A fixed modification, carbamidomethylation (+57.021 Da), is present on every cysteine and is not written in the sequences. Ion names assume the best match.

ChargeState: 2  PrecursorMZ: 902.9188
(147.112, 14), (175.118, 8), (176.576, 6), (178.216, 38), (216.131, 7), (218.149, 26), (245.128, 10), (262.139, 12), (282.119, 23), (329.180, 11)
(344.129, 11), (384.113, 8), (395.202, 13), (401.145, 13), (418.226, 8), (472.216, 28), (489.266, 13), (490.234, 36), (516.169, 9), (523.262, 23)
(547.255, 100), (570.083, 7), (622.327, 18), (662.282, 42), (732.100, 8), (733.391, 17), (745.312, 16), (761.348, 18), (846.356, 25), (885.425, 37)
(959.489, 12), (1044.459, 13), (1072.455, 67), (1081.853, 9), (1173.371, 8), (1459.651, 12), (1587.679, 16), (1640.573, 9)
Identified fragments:
1072.46,b10
472.22,b4
218.15,y2
846.36,b8
733.39,y7
1587.68,b15
745.31,b7
147.11,y1
489.27,y5
1044.46,a10
959.49,y9
329.18,y3-18
418.23,y4
Peptide candidates:
1. READGSETPEPFAAEAK (confidence 0.99)
Modifications: none
Precursor error: -2.5 ppm
Explained intensity: 35%
Bonds covered: 8 of 16
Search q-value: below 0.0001
From protein: Staphylococcal nuclease domain-containing protein 1 (SND1, Q7KZF4)
Organism: Homo sapiens
Residues whose order the peaks leave open: R1-D4, G5-E7, P9-E10, P11-F12, A14-E15

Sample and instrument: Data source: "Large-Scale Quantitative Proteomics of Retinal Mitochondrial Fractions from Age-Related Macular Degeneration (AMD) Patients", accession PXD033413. The sample is from Homo sapiens. Proteolytic enzyme: trypsin. MS instrument: Orbitrap Fusion Lumos.